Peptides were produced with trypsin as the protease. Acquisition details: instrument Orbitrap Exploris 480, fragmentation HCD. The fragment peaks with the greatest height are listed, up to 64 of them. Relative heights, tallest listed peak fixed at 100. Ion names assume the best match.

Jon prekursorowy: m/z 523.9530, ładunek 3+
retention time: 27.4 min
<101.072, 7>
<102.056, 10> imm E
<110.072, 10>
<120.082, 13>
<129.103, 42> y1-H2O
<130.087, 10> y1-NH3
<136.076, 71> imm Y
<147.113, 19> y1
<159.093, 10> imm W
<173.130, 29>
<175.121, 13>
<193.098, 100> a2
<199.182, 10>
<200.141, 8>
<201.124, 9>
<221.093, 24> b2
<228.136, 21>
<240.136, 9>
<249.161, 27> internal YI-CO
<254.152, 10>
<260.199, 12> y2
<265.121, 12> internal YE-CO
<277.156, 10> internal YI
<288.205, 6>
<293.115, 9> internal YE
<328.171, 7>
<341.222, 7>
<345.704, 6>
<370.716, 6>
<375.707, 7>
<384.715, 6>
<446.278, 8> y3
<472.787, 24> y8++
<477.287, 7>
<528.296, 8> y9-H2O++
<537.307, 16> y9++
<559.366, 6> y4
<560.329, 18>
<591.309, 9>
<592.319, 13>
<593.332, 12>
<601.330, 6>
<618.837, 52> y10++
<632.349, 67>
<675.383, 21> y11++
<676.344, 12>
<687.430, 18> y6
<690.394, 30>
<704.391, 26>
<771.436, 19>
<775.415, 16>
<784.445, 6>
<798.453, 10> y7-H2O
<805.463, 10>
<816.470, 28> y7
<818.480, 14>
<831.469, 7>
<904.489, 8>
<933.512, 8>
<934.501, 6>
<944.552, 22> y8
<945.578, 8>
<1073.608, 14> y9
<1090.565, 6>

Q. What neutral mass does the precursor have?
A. Mass (neutral) 1568.837 Da, computed as (m/z − 1.00728) × 3.

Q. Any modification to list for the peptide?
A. No modifications to list.

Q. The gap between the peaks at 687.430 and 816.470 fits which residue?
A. The difference is 129.040, which corresponds to glutamate (E), residue mass 129.043.

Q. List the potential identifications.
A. GYIYEKEGALWLK (99%)

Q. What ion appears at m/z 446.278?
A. What appears at m/z 446.278 is y3, namely the last 3 residues (WLK), charge 1+.